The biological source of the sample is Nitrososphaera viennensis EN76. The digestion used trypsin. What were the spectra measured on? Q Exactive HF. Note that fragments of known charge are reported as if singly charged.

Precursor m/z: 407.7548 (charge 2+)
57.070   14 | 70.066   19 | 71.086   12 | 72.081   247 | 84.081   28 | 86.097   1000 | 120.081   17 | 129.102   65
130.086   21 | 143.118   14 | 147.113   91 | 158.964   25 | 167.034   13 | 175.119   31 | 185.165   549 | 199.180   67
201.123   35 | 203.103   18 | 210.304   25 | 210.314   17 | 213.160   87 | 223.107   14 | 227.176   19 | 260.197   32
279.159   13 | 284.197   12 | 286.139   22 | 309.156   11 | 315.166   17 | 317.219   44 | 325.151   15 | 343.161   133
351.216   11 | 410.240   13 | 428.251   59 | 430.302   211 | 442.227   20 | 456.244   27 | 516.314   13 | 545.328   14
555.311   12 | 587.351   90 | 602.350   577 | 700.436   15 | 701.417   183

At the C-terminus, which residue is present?
Lysine, written K.

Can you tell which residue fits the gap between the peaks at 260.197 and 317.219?
The distance between the peaks is 57.022, which fits the residue mass of glycine (G), 57.021.

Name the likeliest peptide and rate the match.
LVGDLGIK
Posterior probability: 0.99

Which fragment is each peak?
{"imm(L/I)": 86.097, "y6": 602.350, "a2": 185.165, "imm(V)": 72.081, "y4": 430.302, "y7": 701.417, "internal GDLG": 343.161, "y1": 147.113, "b2": 213.160, "y1-H2O": 129.102, "y3": 317.219, "y2": 260.197, "imm(K-NH3)": 84.081, "internal GDL": 286.139, "y1-NH3": 130.086, "y5": 545.328, "internal LGI": 284.197, "b6": 555.311, "y7++": 351.216}

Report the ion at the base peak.
The peak at m/z 86.097 is assigned to imm(L/I), which represents the immonium ion of leucine or isoleucine.

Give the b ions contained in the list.
b2 and b6.